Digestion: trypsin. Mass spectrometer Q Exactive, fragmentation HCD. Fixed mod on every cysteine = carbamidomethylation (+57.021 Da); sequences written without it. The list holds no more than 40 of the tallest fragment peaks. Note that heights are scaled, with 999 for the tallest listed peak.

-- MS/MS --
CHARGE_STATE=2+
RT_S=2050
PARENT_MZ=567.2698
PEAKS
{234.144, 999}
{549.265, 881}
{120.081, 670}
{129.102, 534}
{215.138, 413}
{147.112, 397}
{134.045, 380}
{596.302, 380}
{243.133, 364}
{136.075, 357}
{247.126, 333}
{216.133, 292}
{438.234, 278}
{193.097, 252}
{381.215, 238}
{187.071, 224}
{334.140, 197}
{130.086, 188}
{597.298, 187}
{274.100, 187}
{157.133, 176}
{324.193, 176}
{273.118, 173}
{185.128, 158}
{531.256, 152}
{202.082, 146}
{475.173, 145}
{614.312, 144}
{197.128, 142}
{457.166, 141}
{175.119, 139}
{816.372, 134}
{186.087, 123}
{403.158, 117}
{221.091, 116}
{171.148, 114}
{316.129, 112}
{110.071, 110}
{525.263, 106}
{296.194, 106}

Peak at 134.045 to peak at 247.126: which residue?
Observed difference: 113.081. Matching residue: leucine or isoleucine (L/I). Residue mass: 113.084.

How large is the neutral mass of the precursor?
1132.525 Da, which is the difference m/z − 1.00728 multiplied by 2.

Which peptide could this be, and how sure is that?
ELVSNASDALD (very high, 99%)

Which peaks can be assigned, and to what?
y1 at 134.045; y2 at 247.126; b2 at 243.133; b6 at 614.312; b8 at 816.372; b3-H2O at 324.193; b5-H2O at 525.263; b6-H2O at 596.302; a2 at 215.138; SNA internal at 273.118; ASD internal at 274.100

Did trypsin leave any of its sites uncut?
Missed cleavages: none.

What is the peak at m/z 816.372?
The peak at m/z 816.372 belongs to b8, i.e. the first 8 residues (ELVSNASD), charge 1+.

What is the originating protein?
Histidine kinase/HSP90-like ATPase domain-containing protein (BJF96_g10073, A0AA44W839), residues 32 to 42; it is shared, with other genes numbering 1.